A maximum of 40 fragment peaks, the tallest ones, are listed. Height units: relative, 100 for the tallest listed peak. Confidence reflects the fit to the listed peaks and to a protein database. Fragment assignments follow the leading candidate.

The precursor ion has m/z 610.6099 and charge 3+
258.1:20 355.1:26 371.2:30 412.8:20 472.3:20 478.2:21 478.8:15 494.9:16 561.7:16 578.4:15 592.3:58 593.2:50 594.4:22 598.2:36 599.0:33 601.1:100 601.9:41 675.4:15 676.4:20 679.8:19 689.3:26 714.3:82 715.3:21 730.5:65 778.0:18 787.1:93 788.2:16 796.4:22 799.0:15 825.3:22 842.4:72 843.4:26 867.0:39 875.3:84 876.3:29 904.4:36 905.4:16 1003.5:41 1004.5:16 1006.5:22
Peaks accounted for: b2 at 258.1 | y3 or b3 at 371.2 | b4 at 472.3 | y8(2+) at 478.2 | b9(2+) at 494.9 | y15(3+) at 578.4 | y5-NH3 at 598.2 | y12(2+) at 679.8 | b6 at 689.3 | y6 at 714.3 | y6+i at 715.3 | y13(2+) or b13(2+) at 730.5 | y14-H2O(2+) at 778.0 | y14(2+) at 787.1 | b14(2+) at 799.0 | y7-NH3 at 825.3 | y7 at 842.4 | y7+i at 843.4 | y15(2+) at 867.0 | b8 at 875.3 | b8+i at 876.3
Matches:
  PC(cam)ITGC(cam)ADLQVDEHSK (0.99)
Modifications: carbamidomethylation on C2 and carbamidomethylation on C6
Formula: C74H120N22O28S2
Calculated monoisotopic mass: 1828.8084 Da
Explained intensity: 57%
Bond coverage: 8 of 15
Neutral mass: 1828.808 Da
Residues whose order the peaks leave open: I3-T4, G5-C6, A7-D8, V11-H14, S15-K16

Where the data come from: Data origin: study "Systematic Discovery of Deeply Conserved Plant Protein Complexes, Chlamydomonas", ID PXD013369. The specimen is from Chlamydomonas reinhardtii. Recorded for this sample: run type: fraction series; material: whole cells; fraction: 50. The peptides come from proteins digested with trypsin. Fragmentation | CID. Fragment tolerance: 0.5 m/z.